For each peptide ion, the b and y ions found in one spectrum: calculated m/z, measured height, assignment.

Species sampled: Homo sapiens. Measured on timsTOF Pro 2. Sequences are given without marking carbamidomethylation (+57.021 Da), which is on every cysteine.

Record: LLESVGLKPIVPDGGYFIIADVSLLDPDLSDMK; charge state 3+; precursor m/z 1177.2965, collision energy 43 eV
443.250 100 b4
599.340 65 b6
708.323 22 y6
805.376 50 y7
840.519 45 b8
920.403 56 y8
950.035 89 b18(2+)
1033.487 74 y9
1042.096 83 b20(2+)
1146.571 47 y10
1149.143 69 b22(2+)
1149.724 48 b11
1363.257 82 b26(2+)
1631.820 21 y15

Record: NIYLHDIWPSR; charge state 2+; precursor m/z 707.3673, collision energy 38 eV
228.134 56 b2
359.204 100 y3
391.198 26 b3
504.282 50 b4
545.283 30 y4
641.341 23 b5
658.367 44 y5
756.367 71 b6
773.394 38 y6
869.452 39 b7
910.453 55 y7
1023.537 45 y8
1055.531 15 b8
1186.600 52 y9

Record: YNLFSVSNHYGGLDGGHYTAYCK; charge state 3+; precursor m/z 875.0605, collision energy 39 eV
278.114 65 b2
307.143 44 y2
391.198 57 b3
528.732 42 y9(2+)
538.266 28 b4
541.244 19 y4
625.298 48 b5
699.809 20 y13(2+)
726.849 66 b13(2+)
781.341 58 y14(2+)
805.355 20 y6
849.870 12 y15(2+)
906.892 19 y16(2+)
909.913 46 b17(2+)
950.408 55 y17(2+)
991.445 47 b18(2+)
999.942 67 y18(2+)
1043.458 100 y19(2+)
1077.487 46 b20(2+)
1116.992 74 y20(2+)
1173.534 49 y21(2+)
1341.589 23 y12

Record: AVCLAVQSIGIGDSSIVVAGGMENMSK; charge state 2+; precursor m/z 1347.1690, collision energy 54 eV
234.145 63 y2
479.228 65 y4
515.265 42 b5
608.271 40 y5
614.333 77 b6
739.311 50 y6
742.392 62 b7
796.333 43 y7
829.424 57 b8
853.354 63 y8
924.391 36 y9
942.508 42 b9
999.529 100 b10
1023.460 52 y10
1112.613 77 b11
1122.528 48 y11
1169.635 33 b12
1235.612 40 y12
1409.676 42 y14
1571.810 53 b16
1581.725 63 y16
1670.878 23 b17

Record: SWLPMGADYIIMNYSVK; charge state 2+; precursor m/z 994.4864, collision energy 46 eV
387.203 65 b3
484.255 100 b4
610.320 72 y5
672.317 97 b6
741.360 73 y6
967.528 57 y8
1021.445 47 b9
1601.770 82 y14

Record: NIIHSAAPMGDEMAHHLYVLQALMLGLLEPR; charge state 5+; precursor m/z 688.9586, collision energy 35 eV
496.753 97 b10(2+)
514.298 76 y4
684.404 76 y6
797.488 44 y7
928.528 78 y8
1041.613 50 y9
1044.493 100 b19(2+)
1101.035 70 b20(2+)

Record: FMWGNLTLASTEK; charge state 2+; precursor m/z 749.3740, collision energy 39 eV
464.235 46 y4
465.195 41 b3
522.217 44 b4
535.272 50 y5
636.260 55 b5
648.356 100 y6
749.344 87 b6
749.404 37 y7
850.392 68 b7
862.488 63 y8
976.531 31 y9
1033.552 27 y10
1034.513 28 b9
1219.632 15 y11

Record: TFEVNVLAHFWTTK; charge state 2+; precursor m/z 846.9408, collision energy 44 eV
248.160 48 y2
349.208 34 y3
378.166 36 b3
477.234 31 b4
535.287 65 y4
591.277 30 b5
682.356 26 y5
690.346 21 b6
803.430 17 b7
819.415 56 y6
874.467 34 b8
890.452 72 y7
1003.536 100 y8
1011.526 28 b9
1102.604 15 y9
1158.594 21 b10
1216.647 51 y10
1315.716 28 y11
1444.758 26 y12
1445.721 25 b12

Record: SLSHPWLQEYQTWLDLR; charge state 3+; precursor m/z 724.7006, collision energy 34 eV
288.203 22 y2
402.224 62 y6(2+)
403.230 39 y3
425.214 79 b4
475.248 5 b8(2+)
516.314 100 y4
522.267 5 b5
539.769 54 b9(2+)
547.785 5 y8(2+)
612.306 55 y9(2+)
621.301 21 b10(2+)
685.330 27 b11(2+)
702.393 74 y5
708.346 31 b6
735.854 54 b12(2+)
803.441 94 y6
821.430 36 b7
874.444 62 y13(2+)
931.500 45 y7
949.489 13 b8
1078.532 20 b9
1094.563 25 y8
1223.605 6 y9
1241.595 46 b10